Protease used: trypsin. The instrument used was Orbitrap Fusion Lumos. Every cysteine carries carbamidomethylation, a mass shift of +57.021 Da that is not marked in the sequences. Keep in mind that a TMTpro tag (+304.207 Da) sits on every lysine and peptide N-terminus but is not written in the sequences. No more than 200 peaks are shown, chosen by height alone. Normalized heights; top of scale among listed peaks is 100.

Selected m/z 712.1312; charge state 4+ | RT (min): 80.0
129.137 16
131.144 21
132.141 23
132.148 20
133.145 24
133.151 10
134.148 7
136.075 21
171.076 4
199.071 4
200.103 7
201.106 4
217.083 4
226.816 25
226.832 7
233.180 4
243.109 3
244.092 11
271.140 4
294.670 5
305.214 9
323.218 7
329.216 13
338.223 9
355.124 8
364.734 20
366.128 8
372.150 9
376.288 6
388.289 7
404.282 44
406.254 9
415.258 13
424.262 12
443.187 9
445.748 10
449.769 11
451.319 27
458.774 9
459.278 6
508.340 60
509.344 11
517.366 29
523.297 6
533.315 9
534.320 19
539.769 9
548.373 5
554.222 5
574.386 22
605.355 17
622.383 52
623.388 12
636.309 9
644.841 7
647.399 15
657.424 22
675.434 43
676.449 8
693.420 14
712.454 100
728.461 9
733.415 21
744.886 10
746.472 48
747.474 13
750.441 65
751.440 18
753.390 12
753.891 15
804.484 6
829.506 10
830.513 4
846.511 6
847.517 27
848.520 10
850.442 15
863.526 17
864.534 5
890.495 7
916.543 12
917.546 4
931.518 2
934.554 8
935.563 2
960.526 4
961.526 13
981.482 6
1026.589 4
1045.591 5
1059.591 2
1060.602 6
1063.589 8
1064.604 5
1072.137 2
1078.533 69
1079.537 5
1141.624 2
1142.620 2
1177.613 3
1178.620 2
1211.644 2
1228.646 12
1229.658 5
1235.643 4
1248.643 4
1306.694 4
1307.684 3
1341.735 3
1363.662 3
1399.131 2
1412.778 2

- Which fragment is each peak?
  y1 451.319 | y2 508.340 | y3 622.383 | y4 693.420 | y5 750.441 | y6 863.526 | y7 1026.589 | y8 1141.624 | y9 1228.646 | y10 1341.735 | y11 1412.778 | b1 404.282 | b2 517.366 | b3 574.386 | b4 675.434 | b5 746.472 | b6 847.517 | b7 934.554 | b8 1063.589 | y3-NH3 605.355 | y5-NH3 733.415 | b4-H2O 657.424 | b5-H2O 728.461 | b6-H2O 829.506 | b7-H2O 916.543 | b8-H2O 1045.591 | a1 376.288 | int(SE-H2O) 199.071 | int(AQ) 200.103 | int(SE) 217.083 | int(NGA) 243.109 | int(EN) 244.092 | int(AQA) 271.140 | int(SDY) 366.128 | int(ENGA) 372.150 | immonium Y 136.075 | intact tag 305.214 | tag reporter 129.137 | tag reporter 131.144 | tag reporter 132.141 | tag reporter 132.148 | tag reporter 133.145 | tag reporter 133.151 | tag reporter 134.148 | y2 iso1 509.344 | y3 iso1 623.388 | b5 iso1 747.474 | y5 iso1 751.440 | b6-H2O iso1 830.513 | b6 iso1 848.520 | y6 iso1 864.534 | b7-H2O iso1 917.546 | b7 iso1 935.563 | y8 iso1 1142.620 | y9 iso1 1229.658

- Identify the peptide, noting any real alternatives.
  VIGTATSENGAQAISDYLGANGK - probable

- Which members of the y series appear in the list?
  y1, y2, y3, y4, y5, y6, y7, y8, y9, y10 and y11.

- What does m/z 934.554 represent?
  Ion b7 is the peak at m/z 934.554: the first 7 residues (VIGTATS), charge 1+.